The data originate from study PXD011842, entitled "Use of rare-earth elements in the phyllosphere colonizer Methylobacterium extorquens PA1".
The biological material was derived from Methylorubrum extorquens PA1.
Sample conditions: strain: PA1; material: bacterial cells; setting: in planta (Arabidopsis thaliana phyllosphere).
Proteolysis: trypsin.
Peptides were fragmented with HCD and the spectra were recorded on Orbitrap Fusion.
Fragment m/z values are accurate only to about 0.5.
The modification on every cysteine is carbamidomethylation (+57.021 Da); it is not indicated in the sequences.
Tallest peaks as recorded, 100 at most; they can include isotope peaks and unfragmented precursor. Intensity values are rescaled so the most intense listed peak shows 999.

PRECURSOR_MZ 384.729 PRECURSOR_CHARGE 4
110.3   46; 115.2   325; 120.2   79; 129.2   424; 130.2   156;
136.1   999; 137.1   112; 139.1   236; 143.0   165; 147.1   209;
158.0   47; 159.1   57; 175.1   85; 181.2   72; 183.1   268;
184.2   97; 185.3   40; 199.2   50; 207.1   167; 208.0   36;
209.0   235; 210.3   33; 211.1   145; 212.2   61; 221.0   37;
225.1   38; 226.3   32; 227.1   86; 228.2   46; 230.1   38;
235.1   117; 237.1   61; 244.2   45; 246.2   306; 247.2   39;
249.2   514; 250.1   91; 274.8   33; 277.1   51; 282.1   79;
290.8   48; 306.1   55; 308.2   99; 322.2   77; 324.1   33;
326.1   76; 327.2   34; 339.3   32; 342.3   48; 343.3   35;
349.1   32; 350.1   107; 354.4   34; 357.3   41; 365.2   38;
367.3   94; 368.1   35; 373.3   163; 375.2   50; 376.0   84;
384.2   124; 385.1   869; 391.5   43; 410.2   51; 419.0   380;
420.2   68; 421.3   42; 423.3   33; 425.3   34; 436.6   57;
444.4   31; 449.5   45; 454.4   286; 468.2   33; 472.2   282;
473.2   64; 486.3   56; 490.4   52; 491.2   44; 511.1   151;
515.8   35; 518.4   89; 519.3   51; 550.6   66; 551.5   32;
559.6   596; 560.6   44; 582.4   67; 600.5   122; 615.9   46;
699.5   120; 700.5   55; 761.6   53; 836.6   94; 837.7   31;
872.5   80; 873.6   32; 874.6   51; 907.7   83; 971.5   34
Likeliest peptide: AAYIPLAHVKPEVK
Probability correct: 99%
Chemical formula: C73H118N18O18
Calculated monoisotopic mass: 1534.8871 Da
Bond coverage: 12 of 13
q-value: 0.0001
From protein: DNA polymerase I (polA, A0A1S1P3R8)
What each peak is: 115.2 a(2), 129.2 y(1)-H2O, 136.1 immonium Y, 143.0 b(2), 147.1 y(1), 246.2 y(2), 306.1 b(3), 373.3 y(10)³⁺, 375.2 y(3), 419.0 y(7)²⁺, 454.4 y(8)²⁺, 472.2 y(4), 473.2 y(4) iso1, 511.1 y(9)²⁺, 559.6 y(10)²⁺, 582.4 y(5)-H2O, 600.5 y(5), 615.9 y(11)²⁺, 699.5 y(6), 836.6 y(7), 837.7 y(7) iso1